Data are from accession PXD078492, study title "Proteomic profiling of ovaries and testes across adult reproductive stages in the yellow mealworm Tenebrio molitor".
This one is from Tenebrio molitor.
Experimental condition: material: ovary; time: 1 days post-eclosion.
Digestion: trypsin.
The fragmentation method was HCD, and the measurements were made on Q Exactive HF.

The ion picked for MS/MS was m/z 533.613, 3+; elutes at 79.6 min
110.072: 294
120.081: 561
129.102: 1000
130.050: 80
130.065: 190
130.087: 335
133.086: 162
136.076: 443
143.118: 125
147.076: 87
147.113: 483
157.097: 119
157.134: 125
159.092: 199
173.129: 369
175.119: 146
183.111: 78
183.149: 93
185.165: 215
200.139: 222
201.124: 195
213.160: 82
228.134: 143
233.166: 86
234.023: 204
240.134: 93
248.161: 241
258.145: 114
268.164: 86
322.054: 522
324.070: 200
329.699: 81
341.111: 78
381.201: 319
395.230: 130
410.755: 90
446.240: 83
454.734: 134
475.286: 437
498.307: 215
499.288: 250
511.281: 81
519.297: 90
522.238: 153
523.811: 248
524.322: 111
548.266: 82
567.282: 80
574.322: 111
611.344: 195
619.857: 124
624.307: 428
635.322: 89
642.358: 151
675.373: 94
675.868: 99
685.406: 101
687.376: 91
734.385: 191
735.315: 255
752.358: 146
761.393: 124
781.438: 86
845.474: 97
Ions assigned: 147.113 y1 +K | 248.161 y2 +T | 395.230 y3 +F | 567.282 y5 +GD | 752.358 y7 +QG | 213.160 b2 +VI | 734.385 b6 | 129.102 y1-H2O | 130.087 y1-NH3 | 185.165 a2 | 522.238 internal-KDFM | 120.081 F immonium
Top hit: VIKDFMIQGGDFTK (0.99)
Calculated mass: 1597.8174 Da | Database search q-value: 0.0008 | Measured neutral mass: 1597.817 Da